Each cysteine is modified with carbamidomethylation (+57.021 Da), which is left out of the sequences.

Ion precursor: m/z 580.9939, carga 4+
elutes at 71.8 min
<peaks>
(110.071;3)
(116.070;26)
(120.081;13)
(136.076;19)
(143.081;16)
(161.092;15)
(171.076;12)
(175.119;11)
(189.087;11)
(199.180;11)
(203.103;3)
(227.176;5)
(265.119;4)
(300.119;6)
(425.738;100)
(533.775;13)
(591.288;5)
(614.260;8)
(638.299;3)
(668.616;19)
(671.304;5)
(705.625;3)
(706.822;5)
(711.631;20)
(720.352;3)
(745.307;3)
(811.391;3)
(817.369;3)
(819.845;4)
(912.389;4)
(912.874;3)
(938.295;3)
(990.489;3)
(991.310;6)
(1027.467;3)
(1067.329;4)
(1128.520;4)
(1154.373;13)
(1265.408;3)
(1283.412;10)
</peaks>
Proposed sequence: STEYGEGYACDTDLRGWYR, carrying a sodium ion in place of a proton (+21.982 Da) at an undetermined site - 0.90
Fragment ions:
175.12	y1
425.74	y6++
533.78	y8++
591.29	y9++
671.30	y10++
706.82	y11++
614.26	y15+++
668.62	y16+++
711.63	y17+++
745.31	y18+++
189.09	b2
720.35	y5-NH3
171.08	b2-H2O
300.12	b3-H2O
161.09	a2
136.08	Y immonium

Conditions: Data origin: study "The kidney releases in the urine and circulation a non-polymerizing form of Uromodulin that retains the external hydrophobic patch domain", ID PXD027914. This sample is of Homo sapiens origin. Sample conditions: material: urine; method: Orbitrap Exploris 480, FAIMS 3 compensation voltages, 180 min gradient. The sample was digested using trypsin. Precursors were fragmented using HCD.